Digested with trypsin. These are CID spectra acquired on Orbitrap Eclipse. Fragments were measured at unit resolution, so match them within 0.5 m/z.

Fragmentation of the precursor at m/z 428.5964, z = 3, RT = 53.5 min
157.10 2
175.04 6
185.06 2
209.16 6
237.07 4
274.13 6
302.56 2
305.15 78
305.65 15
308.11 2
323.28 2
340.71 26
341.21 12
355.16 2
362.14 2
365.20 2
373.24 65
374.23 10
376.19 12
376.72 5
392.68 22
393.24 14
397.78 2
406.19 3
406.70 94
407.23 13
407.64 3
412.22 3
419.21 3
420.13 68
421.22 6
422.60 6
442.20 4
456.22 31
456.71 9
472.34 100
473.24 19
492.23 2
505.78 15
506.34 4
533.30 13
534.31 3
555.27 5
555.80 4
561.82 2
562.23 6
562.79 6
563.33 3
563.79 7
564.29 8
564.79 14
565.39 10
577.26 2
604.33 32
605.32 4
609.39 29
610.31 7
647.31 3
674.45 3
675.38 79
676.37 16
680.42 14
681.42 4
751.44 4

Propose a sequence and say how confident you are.
[+304.2071]-DLAAHVVVR
Probability correct: 99%

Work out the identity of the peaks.
175.04 (y_1) | 274.13 (y_2) | 373.24 (y_3) | 472.34 (y_4) | 609.39 (y_5) | 305.15 (y_5 2+) | 680.42 (y_6) | 340.71 (y_6 2+) | 751.44 (y_7) | 376.19 (y_7 2+) | 420.13 (b_1) | 533.30 (b_2) | 604.33 (b_3) | 675.38 (b_4) | 406.70 (b_5 2+) | 456.22 (b_6 2+) | 505.78 (b_7 2+) | 555.27 (b_8 2+) | 157.10 (y_1-H2O) | 374.23 (y_3 iso1) | 421.22 (b_1 iso1) | 473.24 (y_4 iso1) | 534.31 (b_2 iso1) | 605.32 (b_3 iso1) | 610.31 (y_5 iso1) | 676.37 (b_4 iso1) | 681.42 (y_6 iso1)

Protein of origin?
Uncharacterized protein (KY5_2021, A0A291Q5P7), residues 34 to 42; the same sequence is also encoded elsewhere (other genes: 1).

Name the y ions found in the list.
y1, y2, y3, y4, y5, y6 and y7.

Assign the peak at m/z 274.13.
The peak at m/z 274.13 is y_2: the last 2 residues (VR), charge 1+.

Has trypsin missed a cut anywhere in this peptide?
No site was missed.